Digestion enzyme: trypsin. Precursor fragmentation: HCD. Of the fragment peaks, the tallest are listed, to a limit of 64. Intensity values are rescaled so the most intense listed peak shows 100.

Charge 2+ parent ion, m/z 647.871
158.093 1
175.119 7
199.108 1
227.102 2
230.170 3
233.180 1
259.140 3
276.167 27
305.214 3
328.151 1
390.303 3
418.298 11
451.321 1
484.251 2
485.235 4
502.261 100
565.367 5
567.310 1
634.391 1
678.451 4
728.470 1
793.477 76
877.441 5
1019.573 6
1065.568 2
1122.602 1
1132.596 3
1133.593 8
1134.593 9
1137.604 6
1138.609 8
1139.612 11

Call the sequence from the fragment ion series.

The uncharged mass of the precursor at m/z 647.871 (2+) is 1293.727 Da.

y ladder (C-terminus first), start = water + proton (19.018):
y1 175.119: +156.101 = R
y2 276.167: +101.048 = T
y4 502.261: +226.094 = possibly E + P
y? 877.441: +375.180 = residues not identified by this step
Between the last y ion and the whole peptide (MH+): 417.29 = L/I with the terminal +304.21

Here is the b series, read from the N-terminus and starting from a proton (1.007):
b1 418.298: +417.291 = L/I with the terminal +304.21
b2 565.367: +147.069 = F
b3 678.451: +113.084 = L/I
b4 793.477: +115.026 = D
b6 1019.573: +226.096 = possibly E + P
Going from the last b ion to the whole peptide (MH+ minus water): 257.15 = possibly R + T

That gives [TMTpro]-LFLD[226.096]TR; these steps do not settle the rest. L = Leu or Ile.

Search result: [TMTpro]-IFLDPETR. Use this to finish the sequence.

226.096 Da is PE, whose residues add up to 226.095.
Its calculated mass is 1293.725 Da, and the precursor gives 1293.727.

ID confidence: high, 99%
Peak assignments:
y1-NH3	158.093
y1	175.119
internal PE-CO	199.108
internal PE	227.102
y2-NH3	259.140
y2	276.167
tag ion	305.214
internal PET	328.151
a1	390.303
b1	418.298
y4-H2O	484.251
y4-NH3	485.235
y4	502.261
b2	565.367
b3	678.451
b4	793.477
y7	877.441
b6	1019.573